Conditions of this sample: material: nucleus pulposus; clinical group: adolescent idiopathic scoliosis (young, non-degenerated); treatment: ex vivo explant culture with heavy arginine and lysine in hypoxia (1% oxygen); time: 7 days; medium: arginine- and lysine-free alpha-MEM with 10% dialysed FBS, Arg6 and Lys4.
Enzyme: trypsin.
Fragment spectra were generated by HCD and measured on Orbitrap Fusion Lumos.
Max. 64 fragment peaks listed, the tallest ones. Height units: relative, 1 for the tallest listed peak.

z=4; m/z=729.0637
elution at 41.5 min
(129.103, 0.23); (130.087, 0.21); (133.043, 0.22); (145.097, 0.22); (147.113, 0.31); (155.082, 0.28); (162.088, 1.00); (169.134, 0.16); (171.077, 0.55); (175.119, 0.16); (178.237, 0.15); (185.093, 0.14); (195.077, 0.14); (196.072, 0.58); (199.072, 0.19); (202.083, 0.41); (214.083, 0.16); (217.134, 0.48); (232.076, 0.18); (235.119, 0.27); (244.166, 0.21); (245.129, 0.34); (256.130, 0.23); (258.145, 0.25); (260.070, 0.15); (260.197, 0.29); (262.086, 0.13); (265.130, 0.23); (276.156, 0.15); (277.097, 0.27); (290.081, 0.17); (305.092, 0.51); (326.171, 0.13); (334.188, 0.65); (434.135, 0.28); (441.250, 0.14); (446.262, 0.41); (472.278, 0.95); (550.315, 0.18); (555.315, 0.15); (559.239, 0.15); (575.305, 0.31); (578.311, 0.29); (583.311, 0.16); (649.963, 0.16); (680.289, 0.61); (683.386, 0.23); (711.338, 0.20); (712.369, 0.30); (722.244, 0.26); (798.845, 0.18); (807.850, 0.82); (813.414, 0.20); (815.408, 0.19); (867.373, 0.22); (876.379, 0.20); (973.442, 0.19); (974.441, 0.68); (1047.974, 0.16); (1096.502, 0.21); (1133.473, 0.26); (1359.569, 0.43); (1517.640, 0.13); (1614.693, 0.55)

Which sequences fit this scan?
(+57.02)-SC(+57.02)ESNSPFPVHPGTPEC(+57.02)C(+57.02)THEGLEK
Certainty: fairly high, 85%
Other possibilities: n/a

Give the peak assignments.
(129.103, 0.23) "y1-H2O"; (130.087, 0.21) "y1-NH3"; (133.043, 0.22) "imm C(cam)"; (145.097, 0.22) "?"; (147.113, 0.31) "y1"; (155.082, 0.28) "internal PG"; (162.088, 1.00) "?"; (169.134, 0.16) "?"; (171.077, 0.55) "?"; (175.119, 0.16) "?"; (178.237, 0.15) "?"; (185.093, 0.14) "internal SP"; (195.077, 0.14) "?"; (196.072, 0.58) "?"; (199.072, 0.19) "?"; (202.083, 0.41) "internal SN"; (214.083, 0.16) "?"; (217.134, 0.48) "internal PF-CO"; (232.076, 0.18) "?"; (235.119, 0.27) "internal HP"; (244.166, 0.21) "?"; (245.129, 0.34) "internal PF"; (256.130, 0.23) "internal PGT"; (258.145, 0.25) "y2-H2O"; (260.070, 0.15) "?"; (260.197, 0.29) "?"; (262.086, 0.13) "internal C(+57.02)T"; (265.130, 0.23) "?"; (276.156, 0.15) "y2"; (277.097, 0.27) "a2"; (290.081, 0.17) "internal C(+57.02)E"; (305.092, 0.51) "b2"; (326.171, 0.13) "?"; (334.188, 0.65) "internal PVH"; (434.135, 0.28) "b3"; (441.250, 0.14) "internal PFPV"; (446.262, 0.41) "y4"; (472.278, 0.95) "?"; (550.315, 0.18) "?"; (555.315, 0.15) "?"; (559.239, 0.15) "?"; (575.305, 0.31) "y5"; (578.311, 0.29) "internal PFPVH"; (583.311, 0.16) "?"; (649.963, 0.16) "y17^3+"; (680.289, 0.61) "y11^2+"; (683.386, 0.23) "?"; (711.338, 0.20) "?"; (712.369, 0.30) "y6"; (722.244, 0.26) "b6"; (798.845, 0.18) "y14-H2O^2+"; (807.850, 0.82) "y14^2+"; (813.414, 0.20) "y7"; (815.408, 0.19) "?"; (867.373, 0.22) "y15-H2O^2+"; (876.379, 0.20) "y15^2+"; (973.442, 0.19) "y8"; (974.441, 0.68) "y17^2+"; (1047.974, 0.16) "y18^2+"; (1096.502, 0.21) "y19^2+"; (1133.473, 0.26) "y9"; (1359.569, 0.43) "y11"; (1517.640, 0.13) "y13"; (1614.693, 0.55) "y14"

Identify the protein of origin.
Vitamin D-binding protein (GC, Q3MHN5, Bos taurus), residues 95 to 119.

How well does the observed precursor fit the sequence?
The deviation from the calculated m/z of 729.0614 is +3.2 ppm.